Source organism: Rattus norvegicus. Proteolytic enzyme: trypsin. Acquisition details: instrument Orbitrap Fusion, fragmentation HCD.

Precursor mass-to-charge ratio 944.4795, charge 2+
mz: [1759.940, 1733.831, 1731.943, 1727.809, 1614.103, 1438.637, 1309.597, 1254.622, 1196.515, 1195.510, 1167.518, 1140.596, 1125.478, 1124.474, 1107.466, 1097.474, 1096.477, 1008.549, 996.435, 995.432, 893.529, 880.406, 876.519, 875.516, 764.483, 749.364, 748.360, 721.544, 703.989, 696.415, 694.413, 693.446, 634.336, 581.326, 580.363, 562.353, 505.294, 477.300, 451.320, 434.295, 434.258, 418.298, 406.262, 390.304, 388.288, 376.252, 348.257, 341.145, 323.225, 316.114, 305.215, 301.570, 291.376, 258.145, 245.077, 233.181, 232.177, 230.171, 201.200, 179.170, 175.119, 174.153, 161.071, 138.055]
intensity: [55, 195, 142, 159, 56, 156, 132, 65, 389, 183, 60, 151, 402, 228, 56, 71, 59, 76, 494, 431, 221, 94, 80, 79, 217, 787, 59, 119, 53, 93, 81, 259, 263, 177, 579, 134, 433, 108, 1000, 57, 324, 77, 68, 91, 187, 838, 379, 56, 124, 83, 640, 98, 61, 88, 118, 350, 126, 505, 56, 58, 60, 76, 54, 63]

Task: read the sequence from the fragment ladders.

Precursor: m/z 944.4795; charge: 2+; neutral mass: 1886.944 Da.

Start at 19.018 (water plus a proton) and follow the y series from the C-terminus:
y1 451.320: +432.302 = K(+304.21)
y2 580.363: +129.043 = E
y3 693.446: +113.083 = L/I
y4 764.483: +71.037 = A
y5 893.529: +129.046 = E
y6 1008.549: +115.020 = D
y8 1254.622: +246.073 = a gap that fits D + M (order open)
Final y -> MH+: 633.33 = residues not identified by this step

The b ions, taken from the N-terminus, build up from a proton (1.007):
b1 376.252: +375.245 = A with the terminal +304.21
b2 505.294: +129.042 = E
b3 634.336: +129.042 = E
b4 749.364: +115.028 = D
b5 880.406: +131.042 = M
b6 995.432: +115.026 = D
b7 1124.474: +129.042 = E
b8 1195.510: +71.036 = A
Delta (MH+ - H2O - last b): 674.43 = residues not identified by this step

For the matched peptide, [TMTpro]-AEEDMDEALEK[TMTpro], the calculated mass is 1886.943 Da. The steps do not tell L from I, so the letters chosen there are not shown by the ladders.

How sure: 99%
Peak labels:
- 245.077: internal ED
- 305.215: tag ion
- 316.114: internal DEA
- 348.257: a1
- 376.252: b1
- 434.295: y1-NH3
- 451.320: y1
- 477.300: a2
- 505.294: b2
- 562.353: y2-H2O
- 580.363: y2
- 634.336: b3
- 693.446: y3
- 749.364: b4
- 764.483: y4
- 875.516: y5-H2O
- 876.519: y5-H2O M+1
- 880.406: b5
- 893.529: y5
- 995.432: b6
- 996.435: b6 M+1
- 1008.549: y6
- 1096.477: a7
- 1097.474: a7 M+1
- 1124.474: b7
- 1167.518: a8
- 1195.510: b8
- 1254.622: y8